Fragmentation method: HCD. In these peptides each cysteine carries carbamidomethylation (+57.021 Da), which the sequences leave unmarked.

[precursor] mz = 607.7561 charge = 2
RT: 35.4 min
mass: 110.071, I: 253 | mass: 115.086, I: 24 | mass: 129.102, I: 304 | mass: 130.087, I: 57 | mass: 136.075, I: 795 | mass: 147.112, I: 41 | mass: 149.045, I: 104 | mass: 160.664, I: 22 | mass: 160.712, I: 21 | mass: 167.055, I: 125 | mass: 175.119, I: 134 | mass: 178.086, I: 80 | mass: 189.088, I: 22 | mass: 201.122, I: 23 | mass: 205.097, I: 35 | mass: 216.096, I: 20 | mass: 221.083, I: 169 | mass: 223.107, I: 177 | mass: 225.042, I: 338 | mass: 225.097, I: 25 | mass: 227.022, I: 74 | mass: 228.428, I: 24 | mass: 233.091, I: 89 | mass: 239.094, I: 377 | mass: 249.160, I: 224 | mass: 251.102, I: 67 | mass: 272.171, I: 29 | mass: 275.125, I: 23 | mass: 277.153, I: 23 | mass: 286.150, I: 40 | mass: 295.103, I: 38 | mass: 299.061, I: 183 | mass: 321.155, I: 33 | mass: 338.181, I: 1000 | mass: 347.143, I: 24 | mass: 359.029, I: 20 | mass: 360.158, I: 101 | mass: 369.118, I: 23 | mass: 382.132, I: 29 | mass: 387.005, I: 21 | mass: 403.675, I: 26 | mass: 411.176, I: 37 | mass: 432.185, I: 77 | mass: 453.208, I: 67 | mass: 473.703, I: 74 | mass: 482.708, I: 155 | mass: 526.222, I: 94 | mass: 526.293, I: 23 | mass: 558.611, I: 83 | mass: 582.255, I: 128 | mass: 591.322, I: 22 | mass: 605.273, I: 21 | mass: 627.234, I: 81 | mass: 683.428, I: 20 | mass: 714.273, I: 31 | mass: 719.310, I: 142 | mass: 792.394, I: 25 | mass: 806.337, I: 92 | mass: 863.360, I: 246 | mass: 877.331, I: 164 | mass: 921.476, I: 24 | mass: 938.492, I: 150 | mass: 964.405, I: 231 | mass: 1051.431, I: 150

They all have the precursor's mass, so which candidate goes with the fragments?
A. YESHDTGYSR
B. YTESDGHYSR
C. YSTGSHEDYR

C (YSTGSHEDYR). Matched b and y ions by option: 3 for A, 4 for B and 16 for C.

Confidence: 0.99
Fragment ions: {"y1": 175.12, "y2": 338.18, "y3": 453.21, "y4": 582.26, "y5": 719.31, "y5 2+": 360.16, "y6": 806.34, "y6 2+": 403.68, "y7": 863.36, "y7 2+": 432.19, "y8": 964.41, "y8 2+": 482.71, "y9": 1051.43, "y9 2+": 526.22, "b2": 251.10, "b8": 877.33, "y2-NH3": 321.16, "y8-H2O 2+": 473.70, "b2-H2O": 233.09, "a2": 223.11, "internal ST": 189.09, "internal SH": 225.10, "internal HED": 382.13, "immonium H": 110.07, "immonium Y": 136.08}